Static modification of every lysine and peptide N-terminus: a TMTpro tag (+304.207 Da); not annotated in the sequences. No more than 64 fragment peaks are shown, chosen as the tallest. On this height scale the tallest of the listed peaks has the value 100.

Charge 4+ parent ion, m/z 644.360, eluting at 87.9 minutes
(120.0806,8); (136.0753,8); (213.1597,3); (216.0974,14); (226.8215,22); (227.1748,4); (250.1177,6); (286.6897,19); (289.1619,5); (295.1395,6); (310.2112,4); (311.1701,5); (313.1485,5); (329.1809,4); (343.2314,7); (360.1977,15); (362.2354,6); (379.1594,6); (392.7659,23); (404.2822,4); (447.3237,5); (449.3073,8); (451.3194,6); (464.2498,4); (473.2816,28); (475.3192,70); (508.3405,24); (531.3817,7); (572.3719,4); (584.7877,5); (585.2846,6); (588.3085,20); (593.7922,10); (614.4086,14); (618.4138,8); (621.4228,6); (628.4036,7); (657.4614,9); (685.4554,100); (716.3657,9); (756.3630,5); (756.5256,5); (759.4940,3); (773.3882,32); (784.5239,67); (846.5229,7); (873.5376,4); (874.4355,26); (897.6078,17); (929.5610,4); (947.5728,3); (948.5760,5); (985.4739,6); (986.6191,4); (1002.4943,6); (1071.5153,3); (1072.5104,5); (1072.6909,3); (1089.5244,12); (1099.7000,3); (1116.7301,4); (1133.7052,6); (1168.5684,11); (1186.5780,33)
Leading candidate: GLPLVLLTNYPSQTGQDLANR (confidence 0.99)
Modified residues: only the fixed ones
Theoretical neutral mass: 2573.4138 Da
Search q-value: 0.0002
Observed mass: 2573.411 Da
Residues whose order the peaks leave open: L7-Y10, N20-R21
Ions assigned:
136.0753 imm. Y
213.1597 int(LV)
216.0974 int(TN)
227.1748 int(LL)
289.1619 y2
295.1395 int(PSQ-H2O)
310.2112 int(PLV)
311.1701 int(LTN-H2O)
313.1485 int(PSQ)
329.1809 int(LTN)
360.1977 y3
362.2354 b1
379.1594 int(TNY)
447.3237 a2
473.2816 y4
475.3192 b2
572.3719 b3
584.7877 y11-H2O++
585.2846 y11-NH3++
588.3085 y5
593.7922 y11++
657.4614 a4
685.4554 b4
716.3657 y6
756.3630 y7-NH3
756.5256 a5
773.3882 y7
784.5239 b5
874.4355 y8
897.6078 b6
985.4739 y9-NH3
1002.4943 y9
1071.5153 y10-H2O
1089.5244 y10
1168.5684 y11-H2O
1186.5780 y11
Another precursor seems to contribute: LISLDTFSQLGK/3 at m/z 644.05, with y1 451.3194, y2 508.3405, b2 531.3817, b3 618.4138, y3 621.4228, b5 846.5229, b6 947.5728

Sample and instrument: The digest was prepared with trypsin. The spectra were recorded on Orbitrap Fusion Lumos.